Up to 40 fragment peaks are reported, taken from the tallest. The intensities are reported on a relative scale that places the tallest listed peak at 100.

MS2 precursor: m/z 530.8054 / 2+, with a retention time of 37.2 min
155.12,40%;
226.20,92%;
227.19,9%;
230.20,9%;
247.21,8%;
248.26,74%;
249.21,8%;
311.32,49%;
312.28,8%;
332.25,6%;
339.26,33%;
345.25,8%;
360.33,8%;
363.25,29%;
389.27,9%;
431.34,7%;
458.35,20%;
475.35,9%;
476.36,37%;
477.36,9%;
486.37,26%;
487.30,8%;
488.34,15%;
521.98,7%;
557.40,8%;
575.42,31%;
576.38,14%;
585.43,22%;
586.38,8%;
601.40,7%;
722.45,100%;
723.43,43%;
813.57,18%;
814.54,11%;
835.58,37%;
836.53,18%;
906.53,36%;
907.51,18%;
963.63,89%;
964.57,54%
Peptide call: PGAIFVIDTK - 0.99
Mods: none; Chemical formula: C50H81N11O14; Monoisotopic mass: 1059.5964 Da; Mass error: -0.2 ppm; Matched intensity: 90%; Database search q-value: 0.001; Observed mass: 1059.596 Da; Cleavage: one end was not made by the enzyme
Peak identities:
155.12 b2
226.20 b3
230.20 y2-H2O
248.26 y2
311.32 a4
339.26 b4
345.25 y3-H2O
363.25 y3
458.35 y4-H2O or a5
476.36 y4
477.36 y4 isotope
486.37 b5
487.30 b5 isotope
521.98 p-H2O(2+)
575.42 y5
576.38 y5 isotope
585.43 b6
586.38 b6 isotope
722.45 y6
723.43 y6 isotope
813.57 b8
814.54 b8 isotope
835.58 y7
836.53 y7 isotope
906.53 y8
907.51 y8 isotope
963.63 y9
964.57 y9 isotope

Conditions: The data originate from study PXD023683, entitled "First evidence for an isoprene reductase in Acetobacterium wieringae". The peptides come from proteins digested with trypsin. Acquired on Orbitrap Fusion Lumos with HCD. Low-resolution MS/MS; allow 0.5 m/z on fragment masses.